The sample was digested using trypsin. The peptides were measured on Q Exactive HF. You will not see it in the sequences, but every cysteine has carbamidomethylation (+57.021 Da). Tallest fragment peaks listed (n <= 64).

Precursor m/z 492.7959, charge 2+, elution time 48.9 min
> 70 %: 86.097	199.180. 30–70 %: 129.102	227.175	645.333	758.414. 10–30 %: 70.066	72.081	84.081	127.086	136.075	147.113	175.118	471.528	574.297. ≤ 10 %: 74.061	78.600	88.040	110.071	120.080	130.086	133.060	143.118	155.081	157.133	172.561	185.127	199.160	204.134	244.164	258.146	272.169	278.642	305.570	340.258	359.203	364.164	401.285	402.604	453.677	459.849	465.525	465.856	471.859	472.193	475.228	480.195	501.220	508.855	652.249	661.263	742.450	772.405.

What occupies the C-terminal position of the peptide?
Residue: arginine (R).

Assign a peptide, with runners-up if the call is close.
LILASQSPR (near certain)

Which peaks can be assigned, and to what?
175.118 -> y1, 272.169 -> y2, 359.203 -> y3, 574.297 -> y5, 645.333 -> y6, 758.414 -> y7, 227.175 -> b2, 340.258 -> b3, 278.642 -> y5-H2O++, 199.180 -> a2, 157.133 -> int(LA-CO), 185.127 -> int(LA), 70.066 -> imm P, 86.097 -> imm L/I

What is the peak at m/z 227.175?
The identity of the m/z 227.175 peak is b2: the first 2 residues (LI), charge 1+.

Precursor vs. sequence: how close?
Theoretical m/z 492.7955; mass error +0.9 ppm.

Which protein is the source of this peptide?
dTTP/UTP pyrophosphatase (BATR1942_11790, A0ABM5LZD6), residues 5 to 13.

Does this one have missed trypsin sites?
No site was missed.